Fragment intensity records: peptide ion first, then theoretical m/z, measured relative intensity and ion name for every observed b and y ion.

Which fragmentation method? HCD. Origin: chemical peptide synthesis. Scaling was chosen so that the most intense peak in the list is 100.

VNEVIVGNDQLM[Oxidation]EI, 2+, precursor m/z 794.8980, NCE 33
(132.102,3) y1, (214.119,32) b2, (261.145,3) y2, (343.161,100) b3, (408.180,16) y3
(442.230,44) b4, (521.264,5) y4, (555.314,18) b5, (649.323,1) y5, (654.382,6) b6
(764.349,1) y6, (878.392,2) y7, (935.414,4) y8, (940.473,1) b9, (1034.482,7) y9
(1068.532,3) b10, (1147.566,3) y10

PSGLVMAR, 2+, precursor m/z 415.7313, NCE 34
(175.119,43) y1, (185.092,13) b2, (242.114,11) b3, (246.156,15) y2, (355.198,3) b4
(367.205,1) y7^2, (377.197,10) y3, (454.266,1) b5, (476.265,17) y4, (646.370,41) y6
(733.403,100) y7

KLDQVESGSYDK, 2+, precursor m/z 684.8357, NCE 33
(147.113,100) y1, (262.140,13) y2, (357.213,12) b3, (512.235,8) y4, (569.257,10) y5
(656.289,14) y6, (785.331,8) y7, (1107.532,10) b10, (1127.485,27) y10, (1240.569,16) y11

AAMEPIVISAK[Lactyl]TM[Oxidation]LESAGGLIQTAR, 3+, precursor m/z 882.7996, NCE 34
(143.081,5) b2, (175.119,19) y1, (246.156,7) y2, (274.122,19) b3, (347.204,15) y3
(403.165,21) b4, (475.262,31) y4, (500.217,6) b5, (588.346,28) y5, (613.301,9) b6
(701.430,8) y6, (712.370,22) b7, (758.452,28) y7, (815.473,100) y8, (825.454,14) b8
(886.510,42) y9, (912.486,2) b9, (973.543,90) y10, (1102.585,56) y11, (1183.639,3) b11
(1215.669,29) y12, (1362.705,8) y13, (1463.752,15) y14, (1734.906,3) y16, (1821.938,2) y17

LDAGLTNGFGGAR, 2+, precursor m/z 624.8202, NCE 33
(175.119,21) y1, (229.118,34) b2, (246.156,3) y2, (300.155,5) b3, (303.178,3) y3
(357.177,18) b4, (360.199,14) y4, (446.735,2) y9^2, (470.261,2) b5, (475.246,5) y10^2
(507.267,10) y5, (564.289,30) y6, (678.332,45) y7, (779.379,100) y8, (892.464,16) y9
(949.485,38) y10, (1020.522,32) y11, (1135.549,19) y12

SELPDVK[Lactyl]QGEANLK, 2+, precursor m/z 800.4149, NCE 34
(147.113,98) y1, (217.082,100) b2, (260.197,20) y2, (330.166,41) b3, (445.277,55) y4
(631.341,58) y6, (635.836,82) y11^2, (759.400,46) y7, (959.516,48) y8, (1173.611,21) y10
(1270.664,62) y11

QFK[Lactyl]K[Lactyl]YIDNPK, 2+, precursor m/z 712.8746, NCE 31
(147.113,20) y1, (244.166,87) y2, (276.134,13) b2, (358.208,43) y3, (420.219,3) b5^2
(473.235,48) y4, (475.253,5) y7^2, (476.250,33) b3, (534.274,1) b7^2, (575.311,21) y8^2
(586.320,44) y5, (676.366,2) b4, (749.383,100) y6, (949.499,60) y7, (952.514,1) b6
(1067.541,1) b7, (1149.615,35) y8, (1181.584,5) b8, (1278.636,3) b9, (1296.683,3) y9

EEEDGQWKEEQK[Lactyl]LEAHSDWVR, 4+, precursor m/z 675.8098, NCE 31
(175.119,95) y1, (259.092,61) b2, (274.187,7) y2, (288.150,10) y4^2, (400.196,61) y6^2
(435.714,55) y7^2, (460.267,44) y3, (480.913,10) y11^3, (500.236,35) y8^2, (556.778,70) y9^2
(575.294,23) y4, (609.639,78) y14^3, (656.836,39) y10^2, (662.326,88) y5, (671.666,30) y15^3
(688.242,1) b6, (714.352,30) y16^3, (720.865,44) y11^2, (733.359,100) y17^3, (771.701,78) y18^3
(785.386,57) y12^2, (799.385,70) y6, (814.716,94) y19^3, (849.908,56) y13^2, (857.730,7) y20^3
(870.422,79) y7, (913.955,20) y14^2, (999.464,33) y8, (1006.995,3) y15^2, (1112.548,7) y9
(1312.664,3) y10

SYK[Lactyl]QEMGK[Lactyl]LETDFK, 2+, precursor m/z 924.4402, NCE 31
(147.113,39) y1, (251.103,12) b2, (294.181,53) y2, (409.208,31) y3, (451.219,100) b3
(510.256,88) y4, (579.277,6) b4, (639.298,47) y5, (699.334,14) y11^2, (708.320,29) b5
(720.340,9) b11^2, (752.383,90) y6, (799.393,28) y12^2, (1009.520,47) y8, (1096.498,12) b8
(1140.561,49) y9, (1269.603,42) y10, (1397.662,33) y11, (1597.778,2) y12, (1701.768,4) b13

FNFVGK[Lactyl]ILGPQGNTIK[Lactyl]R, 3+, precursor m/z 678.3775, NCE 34
(175.119,38) y1, (262.119,53) b2, (375.235,20) y2, (409.187,33) b3, (444.749,4) y7^2
(488.319,19) y3, (493.275,50) y8^2, (508.255,7) b4, (521.786,17) y9^2, (589.367,18) y4
(703.410,21) y5, (760.431,96) y6, (765.393,14) b6, (878.477,11) b7, (888.490,33) y7
(985.543,60) y8, (1042.564,100) y9, (1155.648,30) y10, (1268.732,10) y11